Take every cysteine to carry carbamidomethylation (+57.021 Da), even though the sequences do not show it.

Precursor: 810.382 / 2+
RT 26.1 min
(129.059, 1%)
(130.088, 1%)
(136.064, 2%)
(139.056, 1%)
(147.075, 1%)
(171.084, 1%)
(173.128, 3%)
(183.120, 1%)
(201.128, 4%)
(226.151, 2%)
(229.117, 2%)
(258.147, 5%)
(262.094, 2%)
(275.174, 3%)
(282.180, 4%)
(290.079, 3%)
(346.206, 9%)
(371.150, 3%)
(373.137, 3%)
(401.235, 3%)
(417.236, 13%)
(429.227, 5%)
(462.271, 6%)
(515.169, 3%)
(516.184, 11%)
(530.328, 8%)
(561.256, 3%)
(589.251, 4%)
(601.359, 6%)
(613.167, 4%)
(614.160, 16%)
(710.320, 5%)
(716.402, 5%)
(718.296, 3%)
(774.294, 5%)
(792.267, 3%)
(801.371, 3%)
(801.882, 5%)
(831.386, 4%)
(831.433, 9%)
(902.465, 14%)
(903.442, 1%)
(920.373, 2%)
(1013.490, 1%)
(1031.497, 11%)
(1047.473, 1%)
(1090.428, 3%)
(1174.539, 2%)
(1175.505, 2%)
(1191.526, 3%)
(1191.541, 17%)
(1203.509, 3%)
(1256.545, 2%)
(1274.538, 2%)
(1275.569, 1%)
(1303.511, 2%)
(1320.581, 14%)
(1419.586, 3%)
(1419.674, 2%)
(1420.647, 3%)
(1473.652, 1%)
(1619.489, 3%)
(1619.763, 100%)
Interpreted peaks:
mz,ion
275.174,y2
346.206,y3
530.328,y5
601.359,y6
716.402,y7
831.433,y8
902.465,y9
1031.497,y10
1191.526,y11
1320.581,y12
710.320,y13++
429.227,b4
718.296,b6
1090.428,b10
1203.509,b11
1274.538,b12
1473.652,b14
130.088,y1-NH3
258.147,y2-NH3
1013.490,y10-H2O
282.180,b3-H2O
1256.545,b12-H2O
173.128,a2
401.235,a4
801.371,parent-H2O++
801.882,parent-NH3++
Putative peptide: VTVECEADDALAAQK - 99%
Modified residues: only the fixed ones
Share of listed intensity explained: 35%
Bond coverage: 13 of 14
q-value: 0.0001
Precursor neutral mass: 1618.749 Da
Order not shown by the fragments: V1-T2

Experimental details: Recorded for this sample: organism: Physcomitrella patens. Proteins were proteolysed with trypsin. The peptides were measured on TripleTOF 5600.